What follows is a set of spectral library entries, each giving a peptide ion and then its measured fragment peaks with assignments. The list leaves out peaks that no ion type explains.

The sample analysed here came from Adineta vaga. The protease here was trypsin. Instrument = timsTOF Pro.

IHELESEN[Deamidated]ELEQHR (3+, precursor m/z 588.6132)
243.133 8 internal EL
245.077 6 internal EN[Deamidated]
251.151 9 b2
312.178 12 y2
380.195 37 b3
423.207 6 y3-NH3
440.237 41 y3
463.721 17 y7^2
493.279 15 b4
509.236 14 internal HELE
528.239 6 y8^2
550.919 65 y13^3
569.279 100 y4
571.760 10 y9^2
582.608 11 precursor-H2O^3
594.323 6 a5
622.320 24 b5
627.271 8 y10-H2O^2
682.365 74 y5
691.339 13 b6-H2O
692.811 7 y11^2
709.352 12 b6
748.339 32 y12-H2O^2
757.344 30 y12^2
793.392 19 y6-H2O
811.405 32 y6
820.383 6 b7-H2O
825.869 11 y13^2
838.397 10 b7
908.425 6 y7-H2O
926.433 30 y7
953.423 21 b8
1082.460 15 b9
1142.508 12 y9
1271.538 6 y10
Chance of being right: 99%